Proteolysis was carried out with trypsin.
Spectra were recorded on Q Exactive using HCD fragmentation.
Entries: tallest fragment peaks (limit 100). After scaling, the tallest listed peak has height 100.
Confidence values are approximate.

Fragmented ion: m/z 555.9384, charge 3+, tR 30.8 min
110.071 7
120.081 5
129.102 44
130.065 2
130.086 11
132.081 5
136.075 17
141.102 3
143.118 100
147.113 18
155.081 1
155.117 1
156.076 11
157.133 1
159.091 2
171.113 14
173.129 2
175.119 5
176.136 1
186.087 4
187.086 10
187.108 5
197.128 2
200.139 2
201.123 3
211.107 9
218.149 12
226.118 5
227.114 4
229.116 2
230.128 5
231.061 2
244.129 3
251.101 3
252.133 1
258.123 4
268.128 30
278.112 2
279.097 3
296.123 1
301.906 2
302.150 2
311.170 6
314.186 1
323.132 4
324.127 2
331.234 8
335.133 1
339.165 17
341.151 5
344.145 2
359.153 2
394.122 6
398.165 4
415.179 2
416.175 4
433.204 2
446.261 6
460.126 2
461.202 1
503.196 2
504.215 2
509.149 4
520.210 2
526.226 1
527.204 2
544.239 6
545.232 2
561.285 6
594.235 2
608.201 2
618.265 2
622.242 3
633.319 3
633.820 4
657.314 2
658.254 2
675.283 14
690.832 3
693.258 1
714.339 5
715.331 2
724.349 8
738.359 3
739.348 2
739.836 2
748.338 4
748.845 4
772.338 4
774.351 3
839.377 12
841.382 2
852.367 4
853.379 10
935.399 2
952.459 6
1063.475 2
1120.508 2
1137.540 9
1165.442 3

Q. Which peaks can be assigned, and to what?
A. y1-H2O at 129.102; y1-NH3 at 130.086; immonium Y at 136.075; a2 at 143.118; y1 at 147.113; b2 at 171.113; int(GQ) at 186.087; y2-H2O at 200.139; y2-NH3 at 201.123; y2 at 218.149; int(ID) at 229.116; int(DD) at 231.061; int(DK) at 244.129; int(DY-CO) at 251.101; b3-H2O at 268.128; int(DY) at 279.097; y3 at 331.234; int(IDD) at 344.145; int(DDK) at 359.153; int(DYD) at 394.122; int(DDLA) at 415.179; int(DDKG) at 416.175; y4 at 446.261; int(DYDD) at 509.149; y5 at 561.285; y11^2 at 633.319; y11^2+i at 633.820; y12^2 at 690.832; b7 at 714.339; y6 at 724.349; y13-H2O^2 at 739.348; y13-NH3^2 at 739.836; y13^2 at 748.338; y13^2+i at 748.845; y7 at 839.377; y8 at 952.459; y10-NH3 at 1120.508; y10 at 1137.540

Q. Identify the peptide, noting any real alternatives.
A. GIDDKGQIDYDDLAK [high]

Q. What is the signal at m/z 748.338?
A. m/z 748.338: y13^2, the last 13 residues (DDKGQIDYDDLAK), charge 2+.

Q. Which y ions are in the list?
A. y1, y2, y3, y4, y5, y6, y7, y8, y10, y11, y12 and y13.

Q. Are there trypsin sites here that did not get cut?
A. Yes: after K5 (1 in all).

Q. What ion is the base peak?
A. The signal at m/z 143.118 corresponds to a2, namely the first 2 residues (GI), charge 1+, minus CO.